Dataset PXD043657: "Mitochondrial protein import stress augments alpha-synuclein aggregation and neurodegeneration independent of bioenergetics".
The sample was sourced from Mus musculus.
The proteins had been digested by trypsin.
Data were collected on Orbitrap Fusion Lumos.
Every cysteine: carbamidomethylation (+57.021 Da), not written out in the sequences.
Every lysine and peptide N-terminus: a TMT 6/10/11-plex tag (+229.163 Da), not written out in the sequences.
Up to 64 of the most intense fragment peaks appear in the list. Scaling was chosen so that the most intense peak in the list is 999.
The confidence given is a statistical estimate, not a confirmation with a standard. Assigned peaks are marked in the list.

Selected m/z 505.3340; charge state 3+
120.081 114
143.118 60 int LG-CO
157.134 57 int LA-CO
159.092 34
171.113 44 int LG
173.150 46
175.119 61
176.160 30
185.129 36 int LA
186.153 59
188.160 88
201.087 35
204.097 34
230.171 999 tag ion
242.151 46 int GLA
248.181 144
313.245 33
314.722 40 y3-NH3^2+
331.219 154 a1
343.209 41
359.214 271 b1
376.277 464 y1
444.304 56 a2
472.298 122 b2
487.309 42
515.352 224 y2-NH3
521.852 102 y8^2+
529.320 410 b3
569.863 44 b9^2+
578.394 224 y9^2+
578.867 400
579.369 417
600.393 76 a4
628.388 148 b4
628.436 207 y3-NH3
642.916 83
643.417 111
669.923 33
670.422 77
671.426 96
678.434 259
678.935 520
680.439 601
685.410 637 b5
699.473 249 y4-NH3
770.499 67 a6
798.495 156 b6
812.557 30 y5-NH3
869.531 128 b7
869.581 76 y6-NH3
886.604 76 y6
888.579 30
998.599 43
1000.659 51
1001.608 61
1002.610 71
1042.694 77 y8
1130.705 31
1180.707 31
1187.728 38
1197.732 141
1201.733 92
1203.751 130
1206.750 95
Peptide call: ELGVGLALRK
Certainty: 99%
Mods: only the fixed ones; Precursor mass error: +2.9 ppm; Backbone bonds with an ion: 8 of 9; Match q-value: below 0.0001; Protein match: Fatty acid-binding protein 5 (Fabp5, Q05816); Observed mass: 1512.980 Da; Order not fixed by the main ion series: L8-R9